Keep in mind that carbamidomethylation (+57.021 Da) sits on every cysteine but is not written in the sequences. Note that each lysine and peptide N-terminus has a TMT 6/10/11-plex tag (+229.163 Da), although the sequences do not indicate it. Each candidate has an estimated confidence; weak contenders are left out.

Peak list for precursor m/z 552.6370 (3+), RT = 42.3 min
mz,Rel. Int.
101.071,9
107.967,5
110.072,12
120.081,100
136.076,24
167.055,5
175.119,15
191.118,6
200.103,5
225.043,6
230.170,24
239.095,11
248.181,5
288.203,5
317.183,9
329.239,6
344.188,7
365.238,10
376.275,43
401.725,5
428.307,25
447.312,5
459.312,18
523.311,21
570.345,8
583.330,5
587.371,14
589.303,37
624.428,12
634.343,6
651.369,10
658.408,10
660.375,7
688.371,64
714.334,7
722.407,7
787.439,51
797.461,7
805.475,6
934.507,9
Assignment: TEEVVFAQM(+15.99)K (prob. 90%)
Monoisotopic mass: 1654.9006 Da; Intensity explained: 69%; Bond coverage: 7 of 9; Protein: Triosephosphate isomerase (E2IQA7); Residues: 139-148; Neutral mass: 1654.889 Da; Order taken from the database: T1-E3
What each peak is: 120.08 is immonium F, 688.37 is b4, 787.44 is b5, 376.28 is y1, 589.30 is b3, 230.17 is tag ion, 523.31 is y2, 459.31 is y2-CH4SO, 587.37 is y3-CH4SO, 651.37 is y3, 658.41 is y4-CH4SO, 101.07 is immonium Q, 934.51 is b6, 660.38 is a4, 722.41 is y4, 805.48 is y5-CH4SO, 634.34 is y3-NH3, 200.10 is internal AQ

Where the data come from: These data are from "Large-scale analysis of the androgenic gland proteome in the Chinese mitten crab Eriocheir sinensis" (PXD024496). Sample: Eriocheir sinensis. Proteome profiling of the androgenic gland of the Chinese mitten crab, part of a genome project that combined multiple omics to study sexual development. Androgenic gland samples from three crabs were analysed with no experimental groups. Conditions of this sample: material: androgenic gland. Digestion protease: trypsin. Fragmentation was carried out by HCD, with Q Exactive HF as the instrument.